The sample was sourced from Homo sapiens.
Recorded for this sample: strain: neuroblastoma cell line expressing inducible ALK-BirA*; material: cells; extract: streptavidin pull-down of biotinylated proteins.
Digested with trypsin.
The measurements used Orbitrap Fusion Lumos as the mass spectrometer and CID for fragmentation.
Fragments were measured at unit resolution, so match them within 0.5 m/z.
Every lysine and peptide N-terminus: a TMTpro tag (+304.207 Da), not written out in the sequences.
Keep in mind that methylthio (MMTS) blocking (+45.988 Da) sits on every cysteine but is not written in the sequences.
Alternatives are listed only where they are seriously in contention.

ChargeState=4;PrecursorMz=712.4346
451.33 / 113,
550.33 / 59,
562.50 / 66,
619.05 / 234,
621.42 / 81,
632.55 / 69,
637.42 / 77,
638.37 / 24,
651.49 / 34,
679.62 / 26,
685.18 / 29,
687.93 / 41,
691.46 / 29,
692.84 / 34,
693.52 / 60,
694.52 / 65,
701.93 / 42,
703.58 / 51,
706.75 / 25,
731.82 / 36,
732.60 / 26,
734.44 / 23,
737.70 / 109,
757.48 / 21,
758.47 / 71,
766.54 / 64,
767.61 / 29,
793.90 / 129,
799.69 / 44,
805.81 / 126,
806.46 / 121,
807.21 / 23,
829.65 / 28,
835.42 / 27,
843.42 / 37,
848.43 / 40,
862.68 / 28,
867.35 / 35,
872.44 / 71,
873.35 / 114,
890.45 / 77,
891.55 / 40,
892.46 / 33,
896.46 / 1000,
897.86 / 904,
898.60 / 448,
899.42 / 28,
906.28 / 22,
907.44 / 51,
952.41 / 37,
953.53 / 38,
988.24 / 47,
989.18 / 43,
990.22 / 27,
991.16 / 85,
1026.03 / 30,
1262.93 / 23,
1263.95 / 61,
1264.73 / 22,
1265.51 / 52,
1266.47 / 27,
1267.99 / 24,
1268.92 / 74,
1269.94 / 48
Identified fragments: y1 at 451.33 | y2 at 550.33 | y3 at 637.42 | y4 at 766.54 | y5 at 952.41 | y7++ at 757.48 | y8++ at 805.81 | y9++ at 862.68 | b4 at 691.46 | b6++ at 619.05 | b11+++ at 737.70 | y3 13C at 638.37 | y4 13C at 767.61
First choice: GLSEKLPEKWESVK
Conf.: 99%
PTMs: only the fixed ones
Formula: C106[13C]28H220N22[15N]8O35
Monoisotopic mass: 2845.7060 Da
Error: +1.2 ppm
Bond coverage: 9 of 13
Protein match: Ribosomal L1 domain-containing protein 1 (RSL1D1, O76021)
Measured neutral mass: 2845.709 Da